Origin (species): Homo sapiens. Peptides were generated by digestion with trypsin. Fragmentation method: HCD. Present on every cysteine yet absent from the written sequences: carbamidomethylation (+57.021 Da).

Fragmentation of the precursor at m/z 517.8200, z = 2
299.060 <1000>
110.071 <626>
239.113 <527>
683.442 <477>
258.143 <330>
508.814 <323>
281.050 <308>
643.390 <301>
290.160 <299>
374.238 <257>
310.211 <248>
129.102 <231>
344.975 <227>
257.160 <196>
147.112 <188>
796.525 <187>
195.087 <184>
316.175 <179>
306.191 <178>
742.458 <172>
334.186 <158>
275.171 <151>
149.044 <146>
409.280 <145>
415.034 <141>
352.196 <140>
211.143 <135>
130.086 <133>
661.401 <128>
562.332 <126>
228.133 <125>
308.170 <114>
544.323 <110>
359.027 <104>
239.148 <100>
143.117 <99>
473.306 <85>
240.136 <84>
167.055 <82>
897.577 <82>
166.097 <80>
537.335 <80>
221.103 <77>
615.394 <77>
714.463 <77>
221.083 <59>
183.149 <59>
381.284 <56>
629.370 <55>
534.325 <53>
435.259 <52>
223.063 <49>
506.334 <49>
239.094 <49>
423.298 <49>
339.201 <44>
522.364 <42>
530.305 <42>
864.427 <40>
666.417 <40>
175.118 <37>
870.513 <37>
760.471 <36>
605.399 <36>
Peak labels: immonium H (110.071), y1-18 (129.102), y1-17 (130.086), y1 (147.112), internal-IP-28 (183.149), internal-IP (211.143), b2-18 (221.103), internal-VQ (228.133), b2 (239.113), y2-18 (257.160), y2-17 (258.143), y2 (275.171), internal-PLV (310.211), b3-18 (334.186), b3 (352.196), y3 (374.238), internal-PLVV (409.280), internal-IPLV (423.298), y4 (473.306), p-18^2+ (508.814), internal-PLVVQ (537.335), b5-18 (544.323), b5 (562.332), b6-18 (643.390), b6 (661.401), y6-17 (666.417), y6 (683.442), b7-18 (742.458), b7 (760.471), y7 (796.525), b8-18 (870.513), y8 (897.577)
Sequences that fit: {"HTIPLVVQK": "99%"}
Modifications: none; Elemental formula: C48H83N13O12; Theoretical neutral mass: 1033.6284 Da; Cleavages seen: 7 of 8; Species: Homo sapiens; Observed mass: 1033.625 Da; Order taken from the database: P4-L5